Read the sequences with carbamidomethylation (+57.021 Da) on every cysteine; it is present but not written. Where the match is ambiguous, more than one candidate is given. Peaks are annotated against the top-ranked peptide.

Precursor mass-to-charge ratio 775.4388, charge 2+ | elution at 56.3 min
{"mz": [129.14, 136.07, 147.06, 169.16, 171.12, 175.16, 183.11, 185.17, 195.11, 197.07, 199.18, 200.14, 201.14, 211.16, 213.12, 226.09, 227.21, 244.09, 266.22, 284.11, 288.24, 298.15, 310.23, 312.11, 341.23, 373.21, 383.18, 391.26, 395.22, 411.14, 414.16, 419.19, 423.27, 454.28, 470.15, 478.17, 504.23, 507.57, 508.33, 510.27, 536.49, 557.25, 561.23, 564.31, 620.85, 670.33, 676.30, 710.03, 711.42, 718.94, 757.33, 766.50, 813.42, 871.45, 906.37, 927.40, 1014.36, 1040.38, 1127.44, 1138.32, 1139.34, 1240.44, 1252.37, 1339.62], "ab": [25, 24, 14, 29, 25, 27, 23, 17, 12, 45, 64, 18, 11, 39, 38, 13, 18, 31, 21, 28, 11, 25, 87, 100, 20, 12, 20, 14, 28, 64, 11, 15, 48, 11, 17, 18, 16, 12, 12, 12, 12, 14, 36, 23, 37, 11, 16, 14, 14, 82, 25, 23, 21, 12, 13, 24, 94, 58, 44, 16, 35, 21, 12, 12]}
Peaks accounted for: 175.16 = y_1 | 561.23 = y_5 | 676.30 = y_6 | 813.42 = y_7 | 927.40 = y_8 | 1014.36 = y_9 | 1127.44 = y_10 | 564.31 = y_10²⁺ | 1240.44 = y_11 | 620.85 = y_11²⁺ | 1339.62 = y_12 | 670.33 = y_12²⁺ | 718.94 = y_13²⁺ | 211.16 = b_2 | 310.23 = b_3 | 423.27 = b_4 | 536.49 = b_5 | 183.11 = a_2 | 395.22 = a_4 | 508.33 = a_5 | 766.50 = p-H2O²⁺
Peptide matches:
  IPVLISNHDTALTR [99%]
PTMs: none | Molecular formula: C68H116N20O21 | Precursor error: +0.4 ppm | Bond coverage: 10 of 13 | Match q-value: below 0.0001 | Neutral mass: 1548.863 Da | Residues whose order the peaks leave open: T10-T13

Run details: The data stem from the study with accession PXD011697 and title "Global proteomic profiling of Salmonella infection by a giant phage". Sampled organism(s): Salmonella phage SPN3US. The study asks whether mass spectrometry can characterise the proteome of the giant Salmonella phage SPN3US during liquid infection of Salmonella Typhimurium. Cultures were infected with phage or mock-infected with buffer and sampled at several time points after infection. Whole-cell proteins were separated by SDS-PAGE and each lane was cut into slices for LC-MS/MS. Experimental condition: material: cells; medium: M9CA medium with glucose. The digest was prepared with trypsin. The measurements were made on Orbitrap Fusion Lumos. Expect fragment mass errors of up to 0.5 m/z.